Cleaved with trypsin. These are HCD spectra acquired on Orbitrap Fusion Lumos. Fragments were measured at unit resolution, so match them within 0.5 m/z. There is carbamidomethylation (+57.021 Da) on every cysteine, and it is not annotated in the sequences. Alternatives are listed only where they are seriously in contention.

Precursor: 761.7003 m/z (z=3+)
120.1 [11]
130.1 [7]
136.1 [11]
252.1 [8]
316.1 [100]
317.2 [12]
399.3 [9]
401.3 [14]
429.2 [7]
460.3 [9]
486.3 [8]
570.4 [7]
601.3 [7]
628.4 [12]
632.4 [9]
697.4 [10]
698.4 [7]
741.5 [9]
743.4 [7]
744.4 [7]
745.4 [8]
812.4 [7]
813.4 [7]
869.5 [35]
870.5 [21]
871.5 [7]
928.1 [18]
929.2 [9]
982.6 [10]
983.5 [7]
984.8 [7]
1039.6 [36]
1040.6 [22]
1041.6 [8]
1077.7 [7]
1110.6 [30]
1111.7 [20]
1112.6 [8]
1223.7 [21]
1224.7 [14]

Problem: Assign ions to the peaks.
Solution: 130.1 [y1-NH3]; 316.1 [b3]; 399.3 [y3]; 401.3 [a4]; 429.2 [b4]; 486.3 [b5]; 601.3 [b6]; 628.4 [y5]; 741.5 [y6]; 743.4 [b7-H2O]; 744.4 [b7-NH3]; 812.4 [y7]; 869.5 [y8]; 870.5 [y8 M+1]; 928.1 [y17++]; 982.6 [y9]; 983.5 [y9 M+1]; 984.8 [y18++]; 1039.6 [y10]; 1040.6 [y10 M+1]; 1077.7 [y20-H2O++]; 1110.6 [y11]; 1111.7 [y11 M+1]; 1223.7 [y12]; 1224.7 [y12 M+1]

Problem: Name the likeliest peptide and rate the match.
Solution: [Gln->pyro-Glu]-QGM[Oxidation]LGDCWLLAGIGALTQHDK, 99%